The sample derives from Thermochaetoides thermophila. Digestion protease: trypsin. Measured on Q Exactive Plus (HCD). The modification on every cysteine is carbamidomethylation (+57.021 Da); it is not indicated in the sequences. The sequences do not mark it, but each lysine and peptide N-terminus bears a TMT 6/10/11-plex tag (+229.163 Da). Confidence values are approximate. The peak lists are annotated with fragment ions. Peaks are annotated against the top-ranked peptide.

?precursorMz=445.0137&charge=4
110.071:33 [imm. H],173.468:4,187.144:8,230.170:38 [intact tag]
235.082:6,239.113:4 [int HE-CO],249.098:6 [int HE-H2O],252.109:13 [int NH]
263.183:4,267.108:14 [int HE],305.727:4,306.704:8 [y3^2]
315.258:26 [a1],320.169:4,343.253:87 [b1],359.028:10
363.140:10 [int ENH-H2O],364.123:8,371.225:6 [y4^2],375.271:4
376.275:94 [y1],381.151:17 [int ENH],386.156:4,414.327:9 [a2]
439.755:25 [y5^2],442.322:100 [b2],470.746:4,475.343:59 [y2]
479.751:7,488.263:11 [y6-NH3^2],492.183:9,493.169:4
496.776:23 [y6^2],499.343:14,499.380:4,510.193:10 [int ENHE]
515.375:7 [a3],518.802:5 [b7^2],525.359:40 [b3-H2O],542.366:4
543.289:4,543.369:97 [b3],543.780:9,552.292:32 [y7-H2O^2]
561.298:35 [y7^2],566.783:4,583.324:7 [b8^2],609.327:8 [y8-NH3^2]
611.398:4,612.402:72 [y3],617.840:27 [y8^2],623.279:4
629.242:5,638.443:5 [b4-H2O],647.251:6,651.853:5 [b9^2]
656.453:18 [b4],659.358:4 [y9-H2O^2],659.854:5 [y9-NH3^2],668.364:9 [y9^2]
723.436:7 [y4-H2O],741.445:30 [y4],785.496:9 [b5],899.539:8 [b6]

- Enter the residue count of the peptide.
  It has 11 residues.

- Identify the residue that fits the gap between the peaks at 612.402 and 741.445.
  Subtraction gives 129.043, which matches the residue mass of glutamate (E) (129.043).

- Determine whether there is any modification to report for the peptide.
  Negative.

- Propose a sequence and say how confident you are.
  IVTLENHEHVK
Chance of being right: 0.99
Also possible: none close

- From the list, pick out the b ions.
  b1, b2, b3, b4, b5, b6, b7, b8 and b9.